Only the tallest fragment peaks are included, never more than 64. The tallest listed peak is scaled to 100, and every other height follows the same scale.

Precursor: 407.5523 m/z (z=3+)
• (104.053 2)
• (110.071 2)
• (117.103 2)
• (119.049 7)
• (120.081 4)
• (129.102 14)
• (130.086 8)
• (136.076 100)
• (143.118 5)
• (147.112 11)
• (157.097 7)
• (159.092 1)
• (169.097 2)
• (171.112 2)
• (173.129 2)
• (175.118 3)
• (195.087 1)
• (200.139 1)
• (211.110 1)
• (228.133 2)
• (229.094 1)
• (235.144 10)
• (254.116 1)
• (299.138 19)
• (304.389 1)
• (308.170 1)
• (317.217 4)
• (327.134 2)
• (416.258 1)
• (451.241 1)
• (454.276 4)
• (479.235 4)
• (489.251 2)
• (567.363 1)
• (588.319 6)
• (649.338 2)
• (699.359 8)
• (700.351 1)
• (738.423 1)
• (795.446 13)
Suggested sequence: YYVGGNLHGIK [0.99]
PTMs: none
Calculated mass: 1219.6350 Da
Precursor mass error: +0.1 ppm
Cleavages seen: 7 of 10
Protein: sulfate adenylyltransferase (PCOR1329_LOCUS37923, A0ABN9TD39)
Location: 211-221
Observed mass: 1219.635 Da
Order taken from the database: G5-N6, G9-I10
What each peak is:
• (104.053 2) (?)
• (110.071 2) (immonium H)
• (117.103 2) (?)
• (119.049 7) (?)
• (120.081 4) (?)
• (129.102 14) (y1-H2O)
• (130.086 8) (y1-NH3)
• (136.076 100) (immonium Y)
• (143.118 5) (internal GI-CO)
• (147.112 11) (y1)
• (157.097 7) (internal VG)
• (159.092 1) (?)
• (169.097 2) (?)
• (171.112 2) (internal GI)
• (173.129 2) (?)
• (175.118 3) (?)
• (195.087 1) (internal HG)
• (200.139 1) (internal NL-CO)
• (211.110 1) (?)
• (228.133 2) (internal NL)
• (229.094 1) (internal GGN)
• (235.144 10) (?)
• (254.116 1) (?)
• (299.138 19) (a2)
• (304.389 1) (?)
• (308.170 1) (internal LHG)
• (317.217 4) (y3)
• (327.134 2) (b2)
• (416.258 1) (?)
• (451.241 1) (?)
• (454.276 4) (y4)
• (479.235 4) (?)
• (489.251 2) (?)
• (567.363 1) (y5)
• (588.319 6) (?)
• (649.338 2) (?)
• (699.359 8) (?)
• (700.351 1) (?)
• (738.423 1) (y7)
• (795.446 13) (y8)

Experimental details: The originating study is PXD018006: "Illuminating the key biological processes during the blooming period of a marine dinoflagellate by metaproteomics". The sample material stems from Prorocentrum donghaiense. Sample conditions: material: cells (field phytoplankton); setting: coastal sea, dinoflagellate bloom area; extract: tryptic peptides, high-pH reversed-phase fraction. Digestion: trypsin. For these measurements the instrument was Q Exactive HF and fragmentation was done by HCD.